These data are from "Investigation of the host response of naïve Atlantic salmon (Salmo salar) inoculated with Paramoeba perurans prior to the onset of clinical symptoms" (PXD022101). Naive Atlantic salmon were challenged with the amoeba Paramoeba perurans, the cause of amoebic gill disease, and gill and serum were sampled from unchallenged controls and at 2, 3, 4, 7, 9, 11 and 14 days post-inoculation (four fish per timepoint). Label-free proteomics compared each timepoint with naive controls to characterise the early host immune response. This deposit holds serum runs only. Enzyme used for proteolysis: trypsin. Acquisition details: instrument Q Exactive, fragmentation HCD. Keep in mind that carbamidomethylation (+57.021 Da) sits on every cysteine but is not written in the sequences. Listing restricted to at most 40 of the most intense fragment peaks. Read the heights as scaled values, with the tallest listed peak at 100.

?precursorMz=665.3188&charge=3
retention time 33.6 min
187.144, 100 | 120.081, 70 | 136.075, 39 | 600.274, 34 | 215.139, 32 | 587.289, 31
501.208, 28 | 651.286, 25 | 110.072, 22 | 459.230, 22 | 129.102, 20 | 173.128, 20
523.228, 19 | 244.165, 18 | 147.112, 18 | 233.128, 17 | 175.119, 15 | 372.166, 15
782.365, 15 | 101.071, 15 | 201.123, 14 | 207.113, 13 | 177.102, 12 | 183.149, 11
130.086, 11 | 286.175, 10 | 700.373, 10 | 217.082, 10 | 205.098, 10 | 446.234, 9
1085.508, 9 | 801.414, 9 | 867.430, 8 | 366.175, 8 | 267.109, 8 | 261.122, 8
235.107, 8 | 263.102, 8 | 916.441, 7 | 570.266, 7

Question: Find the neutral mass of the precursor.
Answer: 1992.935 Da, i.e. (m/z − 1.00728) × 3.

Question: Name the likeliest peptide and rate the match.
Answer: AYHEVPLGFDTLQNSM[Oxidation]R, secure, 99%

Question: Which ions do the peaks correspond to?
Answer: 120.081 imm F | 136.075 imm Y | 600.274 b(5) | 587.289 y(5)-CH4SO | 501.208 b(4) | 651.286 y(5) | 110.072 imm H | 459.230 y(4)-CH4SO | 523.228 y(4) | 175.119 y(1) | 372.166 b(3) | 101.071 imm Q | 207.113 a(2) | 700.373 y(6)-CH4SO | 205.098 y(3)++ | 801.414 y(7)-CH4SO | 867.430 b(8) | 366.175 internal-HEV | 235.107 b(2) | 916.441 y(8)-CH4SO

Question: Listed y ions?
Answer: y1, y3, y4 and y5.